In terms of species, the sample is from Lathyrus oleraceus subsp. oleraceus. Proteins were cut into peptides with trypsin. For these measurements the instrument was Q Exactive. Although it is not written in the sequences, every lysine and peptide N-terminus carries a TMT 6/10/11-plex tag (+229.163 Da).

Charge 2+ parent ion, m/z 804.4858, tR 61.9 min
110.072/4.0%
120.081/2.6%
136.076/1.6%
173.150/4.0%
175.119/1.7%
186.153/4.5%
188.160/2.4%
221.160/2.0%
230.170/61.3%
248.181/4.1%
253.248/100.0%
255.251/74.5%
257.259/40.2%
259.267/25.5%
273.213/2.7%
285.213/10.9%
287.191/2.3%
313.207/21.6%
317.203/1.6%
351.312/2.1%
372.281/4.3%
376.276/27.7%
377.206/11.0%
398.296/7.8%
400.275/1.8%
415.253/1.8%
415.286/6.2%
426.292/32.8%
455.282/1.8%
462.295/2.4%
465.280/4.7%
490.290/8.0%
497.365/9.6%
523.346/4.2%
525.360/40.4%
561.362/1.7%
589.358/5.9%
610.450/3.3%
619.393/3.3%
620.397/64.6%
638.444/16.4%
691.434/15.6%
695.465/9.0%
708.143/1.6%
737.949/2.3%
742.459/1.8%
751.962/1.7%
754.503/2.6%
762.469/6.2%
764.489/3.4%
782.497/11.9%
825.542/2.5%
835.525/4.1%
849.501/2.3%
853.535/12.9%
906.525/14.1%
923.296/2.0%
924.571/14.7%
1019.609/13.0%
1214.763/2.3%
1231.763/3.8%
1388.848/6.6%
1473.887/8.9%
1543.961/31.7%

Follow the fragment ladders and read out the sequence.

With a charge of 2+, the precursor at m/z 804.4858 amounts to 1606.957 Da as a neutral molecule.

y series, reading in from the C-terminus, initial value water plus a proton (19.018):
y1 376.276: +357.258 = K(+229.16)
y2 523.346: +147.070 = F
y3 620.397: +97.051 = P
y4 691.434: +71.037 = A
y5 762.469: +71.035 = A
y6 849.501: +87.032 = S
y7 906.525: +57.024 = G
y8 1019.609: +113.084 = L/I
y10 1231.763: +212.154 = perhaps L/I + V (order unknown)
MH+ minus the last y ion: 376.20 = M(+15.99) with the terminal +229.16

The b ions, taken from the N-terminus, build up from a proton (1.007):
b1 377.206: +376.199 = M(+15.99) with the terminal +229.16
b2 490.290: +113.084 = L/I
b3 589.358: +99.068 = V

The peptide assignment is M(ox)LVIGSAAPFK, for which the calculated mass is 1606.952 Da. The mass differences alone cannot distinguish L from I.

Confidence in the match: 99%
Explained peaks: 620.397 = y3 | 230.170 = cleaved tag | 525.360 = b3-CH4SO | 426.292 = b2-CH4SO | 376.276 = y1 | 638.444 = b4-CH4SO | 691.434 = y4 | 924.571 = b8-CH4SO | 906.525 = y7 | 1019.609 = y8 | 853.535 = b7-CH4SO | 782.497 = b6-CH4SO | 377.206 = b1 | 695.465 = b5-CH4SO | 490.290 = b2 | 762.469 = y5 | 589.358 = b3 | 523.346 = y2 | 1231.763 = y10 | 120.081 = Imm-F | 462.295 = a2 | 849.501 = y6 | 561.362 = a3